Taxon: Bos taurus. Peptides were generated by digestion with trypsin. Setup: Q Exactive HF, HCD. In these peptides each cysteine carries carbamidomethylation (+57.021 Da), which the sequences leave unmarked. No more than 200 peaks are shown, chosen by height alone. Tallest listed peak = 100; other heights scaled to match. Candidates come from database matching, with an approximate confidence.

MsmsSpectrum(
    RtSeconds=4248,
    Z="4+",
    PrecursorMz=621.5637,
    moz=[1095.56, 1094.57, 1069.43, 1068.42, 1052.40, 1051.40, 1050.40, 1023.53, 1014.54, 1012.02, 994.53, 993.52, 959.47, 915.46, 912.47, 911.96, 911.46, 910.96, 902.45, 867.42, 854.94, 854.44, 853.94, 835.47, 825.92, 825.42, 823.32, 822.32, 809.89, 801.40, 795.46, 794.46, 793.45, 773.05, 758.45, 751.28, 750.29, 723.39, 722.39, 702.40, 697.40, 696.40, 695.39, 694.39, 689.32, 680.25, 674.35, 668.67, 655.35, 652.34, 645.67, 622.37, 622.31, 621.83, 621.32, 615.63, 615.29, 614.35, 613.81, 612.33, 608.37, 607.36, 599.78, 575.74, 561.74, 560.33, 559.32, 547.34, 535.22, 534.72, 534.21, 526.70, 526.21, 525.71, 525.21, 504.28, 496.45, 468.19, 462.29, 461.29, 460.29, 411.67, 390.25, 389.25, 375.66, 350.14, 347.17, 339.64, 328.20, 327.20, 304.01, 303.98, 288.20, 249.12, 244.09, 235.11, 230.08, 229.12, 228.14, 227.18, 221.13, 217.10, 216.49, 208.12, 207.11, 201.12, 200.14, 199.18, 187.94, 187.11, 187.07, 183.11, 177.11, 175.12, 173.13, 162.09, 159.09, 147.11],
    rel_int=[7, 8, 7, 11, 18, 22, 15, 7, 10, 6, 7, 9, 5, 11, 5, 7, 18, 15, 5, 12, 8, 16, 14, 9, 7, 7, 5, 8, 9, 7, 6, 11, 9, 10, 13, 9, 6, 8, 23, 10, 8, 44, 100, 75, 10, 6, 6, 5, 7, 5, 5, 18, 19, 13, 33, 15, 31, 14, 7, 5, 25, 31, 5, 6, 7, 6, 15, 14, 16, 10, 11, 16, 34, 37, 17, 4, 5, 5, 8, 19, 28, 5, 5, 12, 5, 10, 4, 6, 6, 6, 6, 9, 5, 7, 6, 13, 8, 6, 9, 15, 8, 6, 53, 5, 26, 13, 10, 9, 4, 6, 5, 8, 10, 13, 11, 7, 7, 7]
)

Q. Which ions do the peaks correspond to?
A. y1 at 175.12 | y5 at 559.32 | y6 at 722.39 | y7 at 835.47 | y11++ at 655.35 | y14++ at 825.42 | y15++ at 853.94 | y16++ at 910.96 | y18+++ at 674.35 | b2 at 235.11 | b3 at 350.14 | y4-NH3++ at 228.14 | y16-NH3++ at 902.45 | b2-H2O at 217.10 | a2 at 207.11 | a2 13C at 208.12 | y5 13C at 560.33 | y6 13C at 723.39 | y14++ 13C at 825.92 | y15++ 13C at 854.44 | y15++ 13C2 at 854.94 | y16++ 13C at 911.46 | y16++ 13C2 at 911.96 | y16++ 13C3 at 912.47

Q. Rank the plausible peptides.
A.
- FSDLSLNGPQDHSHLLYSTVPR: 99%
Likely interfering peptide: QDWEHAANDVSFATIR, charge 3, m/z 620.63; its peaks: b2 at 244.09 | y2 at 288.20 | y3 at 389.25 | y4 at 460.29 | y5 at 607.36 | y6 at 694.39